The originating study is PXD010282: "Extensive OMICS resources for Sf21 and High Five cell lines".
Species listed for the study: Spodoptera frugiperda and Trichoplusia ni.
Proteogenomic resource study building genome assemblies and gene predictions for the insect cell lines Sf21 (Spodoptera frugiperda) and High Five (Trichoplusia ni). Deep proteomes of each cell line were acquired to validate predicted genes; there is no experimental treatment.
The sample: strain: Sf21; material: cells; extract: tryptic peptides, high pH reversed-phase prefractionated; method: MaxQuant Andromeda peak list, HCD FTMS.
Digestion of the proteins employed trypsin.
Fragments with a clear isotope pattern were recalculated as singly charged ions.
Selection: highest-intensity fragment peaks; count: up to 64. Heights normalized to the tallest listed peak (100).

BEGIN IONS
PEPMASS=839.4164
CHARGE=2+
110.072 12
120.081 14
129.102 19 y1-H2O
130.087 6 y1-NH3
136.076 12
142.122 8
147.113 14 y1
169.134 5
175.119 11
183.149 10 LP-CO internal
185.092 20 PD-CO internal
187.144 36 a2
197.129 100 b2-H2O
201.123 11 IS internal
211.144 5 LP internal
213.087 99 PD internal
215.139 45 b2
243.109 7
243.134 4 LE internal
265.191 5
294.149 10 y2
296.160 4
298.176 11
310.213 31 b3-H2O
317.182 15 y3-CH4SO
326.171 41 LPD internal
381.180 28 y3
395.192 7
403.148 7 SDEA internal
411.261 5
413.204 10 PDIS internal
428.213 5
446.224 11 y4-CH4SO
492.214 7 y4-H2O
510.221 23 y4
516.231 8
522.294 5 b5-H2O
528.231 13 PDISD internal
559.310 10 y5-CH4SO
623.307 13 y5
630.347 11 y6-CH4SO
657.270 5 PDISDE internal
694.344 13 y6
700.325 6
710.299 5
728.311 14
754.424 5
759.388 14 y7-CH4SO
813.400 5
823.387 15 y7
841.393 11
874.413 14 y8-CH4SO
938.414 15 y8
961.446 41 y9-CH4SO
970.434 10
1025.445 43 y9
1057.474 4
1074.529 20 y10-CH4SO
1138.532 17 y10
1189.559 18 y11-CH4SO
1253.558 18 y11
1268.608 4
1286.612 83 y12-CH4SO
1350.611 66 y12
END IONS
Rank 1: ITLPDISDEALESM[+15.9949]K (high, 99%)
PTMs: oxidation on M14; Chemical formula: C71H120N16O28S; Calculated monoisotopic mass: 1676.8179 Da; Error: +0.2 ppm; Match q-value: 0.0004; Order not shown by the fragments: I1-T2